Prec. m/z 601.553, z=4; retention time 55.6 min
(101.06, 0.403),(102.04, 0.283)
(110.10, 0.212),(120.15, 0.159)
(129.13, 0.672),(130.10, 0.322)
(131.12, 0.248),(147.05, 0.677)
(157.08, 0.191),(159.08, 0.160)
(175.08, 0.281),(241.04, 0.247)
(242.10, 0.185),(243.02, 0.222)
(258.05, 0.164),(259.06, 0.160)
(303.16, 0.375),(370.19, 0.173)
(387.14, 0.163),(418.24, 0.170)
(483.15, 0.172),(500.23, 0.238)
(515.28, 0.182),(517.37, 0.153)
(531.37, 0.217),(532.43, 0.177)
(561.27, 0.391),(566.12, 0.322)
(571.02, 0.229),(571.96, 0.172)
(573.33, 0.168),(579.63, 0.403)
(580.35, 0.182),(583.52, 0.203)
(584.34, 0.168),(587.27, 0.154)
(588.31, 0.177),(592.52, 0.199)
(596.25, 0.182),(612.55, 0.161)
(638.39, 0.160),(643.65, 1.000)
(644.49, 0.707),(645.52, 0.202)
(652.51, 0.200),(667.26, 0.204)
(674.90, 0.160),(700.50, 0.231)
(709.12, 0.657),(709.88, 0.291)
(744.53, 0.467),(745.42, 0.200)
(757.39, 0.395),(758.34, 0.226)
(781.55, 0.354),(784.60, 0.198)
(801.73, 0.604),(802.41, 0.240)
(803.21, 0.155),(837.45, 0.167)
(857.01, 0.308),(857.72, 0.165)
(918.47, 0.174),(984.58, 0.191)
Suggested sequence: SSQEELQNALQQEHHIIDGVK
ID confidence: 99%
PTMs: none
Molecular formula: C101H163N31O37
Bonds covered: 12 of 20
Protein match: SRA stem-loop-interacting RNA-binding protein, mitochondrial (Slirp, Q9D8T7)
Residues: 68-88
Neutral mass: 2402.183 Da
Residues whose order the peaks leave open: Q3-E5, L6-Q7, Q12-E13, H15-I16, D18-V20
Interpreted peaks:
147.05  y1
418.24  y4
531.37  y5
781.55  y7
918.47  y8
588.31  y10²⁺
652.51  y11²⁺
709.12  y12²⁺
744.53  y13²⁺
801.73  y14²⁺
175.08  b2
561.27  b5
802.41  b7
129.13  y1-H2O
157.08  b2-H2O
984.58  b17-H2O²⁺
303.16  b3 or y3
110.10  imm(H)
803.21  b7 13C

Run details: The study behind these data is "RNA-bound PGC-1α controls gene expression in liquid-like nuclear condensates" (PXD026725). The sample is from Mus musculus. The study asks how the C-terminal domain of the transcriptional coactivator PGC-1α binds RNA and assembles protein complexes in muscle cells. Recombinant His-tagged PGC-1α CTD was used to pull down interacting proteins from C2C12 myotube nuclear extracts, with or without RNase treatment, against no-bait controls; TMT proteomics was also performed. Proteins were proteolysed with trypsin. MS2 resolution: low (0.5 m/z tolerance).